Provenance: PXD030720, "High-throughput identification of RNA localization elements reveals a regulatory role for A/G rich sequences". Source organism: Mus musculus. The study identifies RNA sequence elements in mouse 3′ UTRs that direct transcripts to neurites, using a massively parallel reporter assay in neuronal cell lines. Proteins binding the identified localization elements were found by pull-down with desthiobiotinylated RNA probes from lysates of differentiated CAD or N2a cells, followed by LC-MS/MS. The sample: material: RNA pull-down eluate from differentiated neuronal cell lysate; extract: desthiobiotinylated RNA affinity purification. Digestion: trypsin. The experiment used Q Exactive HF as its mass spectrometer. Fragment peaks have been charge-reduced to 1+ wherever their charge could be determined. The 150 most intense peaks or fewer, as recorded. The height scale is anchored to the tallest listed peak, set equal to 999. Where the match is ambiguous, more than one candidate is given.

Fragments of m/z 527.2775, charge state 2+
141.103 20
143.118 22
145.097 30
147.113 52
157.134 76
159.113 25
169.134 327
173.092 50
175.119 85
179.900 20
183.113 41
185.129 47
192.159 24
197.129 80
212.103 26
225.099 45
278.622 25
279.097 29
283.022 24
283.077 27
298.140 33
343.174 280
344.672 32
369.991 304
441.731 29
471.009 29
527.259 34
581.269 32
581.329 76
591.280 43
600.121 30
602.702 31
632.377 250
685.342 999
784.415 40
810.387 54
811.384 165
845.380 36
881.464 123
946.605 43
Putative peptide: ATPVPEHFR, probability 0.99
Mods: none; Molecular formula: C48H72N14O13; Calculated monoisotopic mass: 1052.5403 Da; Precursor error: +0.1 ppm; Intensity explained: 54%; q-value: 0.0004; Protein match: Homeobox protein Rhox5 (Rhox5, P52651); Residues: 178-186; Protein's organism: Mus musculus; Order not fixed by the main ion series: A1-T2, P5-F8
Peak identities:
685.342,y5
169.134,int. PV-28
343.174,y5^2
881.464,y7
175.119,y1
197.129,int. PV
173.092,b2
784.415,y6
145.097,a2